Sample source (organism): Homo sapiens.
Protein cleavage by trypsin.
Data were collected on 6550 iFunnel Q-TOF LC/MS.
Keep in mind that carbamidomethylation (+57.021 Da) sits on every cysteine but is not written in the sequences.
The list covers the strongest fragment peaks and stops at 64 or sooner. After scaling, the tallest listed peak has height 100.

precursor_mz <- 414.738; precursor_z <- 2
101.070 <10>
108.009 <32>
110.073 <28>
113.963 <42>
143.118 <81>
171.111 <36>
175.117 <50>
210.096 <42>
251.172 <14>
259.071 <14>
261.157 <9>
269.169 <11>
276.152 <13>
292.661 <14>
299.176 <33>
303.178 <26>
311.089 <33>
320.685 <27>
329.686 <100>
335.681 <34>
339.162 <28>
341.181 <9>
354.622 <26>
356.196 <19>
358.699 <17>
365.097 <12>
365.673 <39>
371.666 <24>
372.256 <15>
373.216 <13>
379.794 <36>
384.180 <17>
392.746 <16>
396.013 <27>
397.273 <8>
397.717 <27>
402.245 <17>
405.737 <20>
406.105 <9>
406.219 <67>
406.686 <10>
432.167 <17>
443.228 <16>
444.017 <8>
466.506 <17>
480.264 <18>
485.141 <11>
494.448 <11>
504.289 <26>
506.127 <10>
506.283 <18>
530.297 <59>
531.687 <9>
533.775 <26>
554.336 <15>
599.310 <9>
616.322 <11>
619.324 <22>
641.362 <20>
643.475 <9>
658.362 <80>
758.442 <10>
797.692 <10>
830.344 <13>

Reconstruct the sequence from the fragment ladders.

For precursor m/z 414.738 and charge 2+: neutral mass 827.461 Da.

From a start of water plus a proton (19.018), the y ions read from the C-terminal end:
y1 175.117: +156.099 = R
y2 303.178: +128.061 = Q
y3 402.245: +99.067 = V
y4 530.297: +128.052 = Q
y5 658.362: +128.065 = Q
MH+ exceeds the last y ion by 170.11, corresponding to a gap that could be A + V, or G + L/I

b series, reading in from the N-terminus, initial value a proton (1.007):
b2 171.111: +170.104 = a gap that could be A + V, or G + L/I
b3 299.176: +128.065 = Q

What the steps support is <gap 170.104>QQVQR; they leave the rest open.

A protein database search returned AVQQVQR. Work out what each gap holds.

- AV: calculated 170.106, observed 170.104
Total: 827.461 Da calculated, 827.461 Da from the precursor.

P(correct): 95%
Explained peaks: 101.070 -> Q immonium | 143.118 -> a(2) | 171.111 -> b(2) | 175.117 -> y(1) | 299.176 -> b(3) | 303.178 -> y(2) | 329.686 -> y(5)++ | 402.245 -> y(3) | 405.737 -> parent-H2O++ | 406.219 -> parent-NH3++ | 530.297 -> y(4) | 658.362 -> y(5)